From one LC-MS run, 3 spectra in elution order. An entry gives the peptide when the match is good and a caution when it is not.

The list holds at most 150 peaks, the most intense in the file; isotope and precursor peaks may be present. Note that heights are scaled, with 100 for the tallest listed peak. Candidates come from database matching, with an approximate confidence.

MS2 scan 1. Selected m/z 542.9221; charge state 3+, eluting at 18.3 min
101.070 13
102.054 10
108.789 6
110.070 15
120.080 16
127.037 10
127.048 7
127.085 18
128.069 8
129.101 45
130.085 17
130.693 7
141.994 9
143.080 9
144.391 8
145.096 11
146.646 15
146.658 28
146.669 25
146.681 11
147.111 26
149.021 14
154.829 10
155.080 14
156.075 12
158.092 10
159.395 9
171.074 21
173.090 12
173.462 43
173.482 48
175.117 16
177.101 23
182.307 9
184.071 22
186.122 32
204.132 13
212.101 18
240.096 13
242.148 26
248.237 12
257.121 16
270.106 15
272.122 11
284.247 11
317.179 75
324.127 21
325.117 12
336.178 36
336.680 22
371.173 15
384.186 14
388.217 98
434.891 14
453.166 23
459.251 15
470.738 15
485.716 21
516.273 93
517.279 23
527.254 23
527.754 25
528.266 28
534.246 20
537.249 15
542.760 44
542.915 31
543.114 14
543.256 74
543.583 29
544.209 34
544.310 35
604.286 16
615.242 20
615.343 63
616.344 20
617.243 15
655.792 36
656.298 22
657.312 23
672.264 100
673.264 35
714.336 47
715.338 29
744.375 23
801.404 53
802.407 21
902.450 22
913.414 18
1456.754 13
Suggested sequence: unidentified

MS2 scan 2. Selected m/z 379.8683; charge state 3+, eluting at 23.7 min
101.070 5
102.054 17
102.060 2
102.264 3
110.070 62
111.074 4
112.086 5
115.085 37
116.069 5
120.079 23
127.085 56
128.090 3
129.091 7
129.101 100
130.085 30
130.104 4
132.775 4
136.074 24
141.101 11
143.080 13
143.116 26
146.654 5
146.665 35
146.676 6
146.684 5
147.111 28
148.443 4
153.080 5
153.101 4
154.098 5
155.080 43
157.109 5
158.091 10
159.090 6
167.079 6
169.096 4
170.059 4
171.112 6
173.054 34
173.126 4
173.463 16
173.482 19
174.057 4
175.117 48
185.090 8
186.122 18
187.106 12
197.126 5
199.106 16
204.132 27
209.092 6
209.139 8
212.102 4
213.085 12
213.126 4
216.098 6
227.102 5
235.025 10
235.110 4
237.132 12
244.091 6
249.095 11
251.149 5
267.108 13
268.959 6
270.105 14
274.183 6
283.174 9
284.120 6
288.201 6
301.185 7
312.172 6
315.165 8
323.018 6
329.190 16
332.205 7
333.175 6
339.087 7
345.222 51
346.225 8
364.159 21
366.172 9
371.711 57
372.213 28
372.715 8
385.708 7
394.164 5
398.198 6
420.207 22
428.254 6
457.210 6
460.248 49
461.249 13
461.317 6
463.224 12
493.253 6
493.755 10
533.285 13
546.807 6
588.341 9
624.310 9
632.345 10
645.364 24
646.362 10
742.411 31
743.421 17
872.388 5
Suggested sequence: AAPEHVISEGK
Probability: 95%
PTMs: none; Elemental formula: C49H80N14O17; Explained intensity: 27%
Annotated peaks: Imm-E 102.054, Imm-H 110.070, Imm-H+i 111.074, a2 115.085, y1-18 129.101, y1-17 130.085, y1-18+i 130.104, b2 143.080, y1 147.111, y2-18 186.122, y2-17 187.106, y2 204.132, y3-18 315.165, y3 333.175, y4 420.207, y5 533.285, y6 632.345
Likely also present: GPDGAPGKDGLR/3 at m/z 380.53, with b2 155.080, y1 175.117, b3 270.105, y2 288.201, y3 345.222, y4 460.248, y5 588.341, y6 645.364, y7 742.411

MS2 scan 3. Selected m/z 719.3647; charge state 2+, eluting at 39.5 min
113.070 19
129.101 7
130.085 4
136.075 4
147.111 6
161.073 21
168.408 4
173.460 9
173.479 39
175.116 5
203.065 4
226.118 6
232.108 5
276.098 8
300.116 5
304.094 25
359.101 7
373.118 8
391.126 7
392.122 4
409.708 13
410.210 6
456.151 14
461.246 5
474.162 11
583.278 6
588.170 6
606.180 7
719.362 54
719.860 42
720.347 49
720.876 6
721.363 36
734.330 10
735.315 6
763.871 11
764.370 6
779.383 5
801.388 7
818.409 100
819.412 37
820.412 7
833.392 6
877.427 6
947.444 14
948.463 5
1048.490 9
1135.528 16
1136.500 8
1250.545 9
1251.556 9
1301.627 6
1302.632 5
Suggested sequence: unknown

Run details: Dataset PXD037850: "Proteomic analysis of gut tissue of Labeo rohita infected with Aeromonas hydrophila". The sample is from Labeo rohita. Proteomic comparison of intestine tissue of Labeo rohita (rohu) infected with Aeromonas hydrophila versus PBS-injected controls, sampled 48 hours after challenge. Label-free discovery proteomics on four pooled samples per group, with targeted SRM validation. Conditions of this sample: material: intestine tissue; treatment: vehicle (PBS injection); time: 48 hours post infection. Digestion enzyme: trypsin. Precursors were fragmented using HCD; instrument: Orbitrap Fusion.